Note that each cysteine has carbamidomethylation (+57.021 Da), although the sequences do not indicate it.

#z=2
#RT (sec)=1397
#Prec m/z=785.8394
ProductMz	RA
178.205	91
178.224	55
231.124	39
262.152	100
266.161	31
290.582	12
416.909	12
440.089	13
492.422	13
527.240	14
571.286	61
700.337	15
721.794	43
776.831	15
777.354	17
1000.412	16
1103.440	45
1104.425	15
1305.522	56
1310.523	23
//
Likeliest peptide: KHW[Oxidation]NECEPPDSR
ID confidence: 90%
Competing matches: none
Molecular formula: C65H95N21O23S | Calculated mass: 1569.6630 Da | Precursor error: +0.8 ppm | Bond coverage: 6 of 11 | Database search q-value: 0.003 | Observed mass: 1569.664 Da | Stretches of unproven order: N4-C6, P8-D10, S11-R12
What each peak is: y2 at 262.152, y5 at 571.286, y6 at 700.337, y9 at 1103.440, y10 at 1305.522, y11²⁺ at 721.794, b2 at 266.161, b7 at 1000.412, precursor-H2O²⁺ at 776.831

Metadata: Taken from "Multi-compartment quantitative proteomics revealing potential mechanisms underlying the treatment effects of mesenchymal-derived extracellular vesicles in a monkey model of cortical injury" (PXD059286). Organism: Macaca mulatta. Conditions of this sample: material: depleted plasma; health: cortical injury of primary motor cortex; time: 14 days after injury (before second infusion). The digest was prepared with trypsin. Fragment spectra were generated by HCD and measured on Orbitrap Fusion Lumos.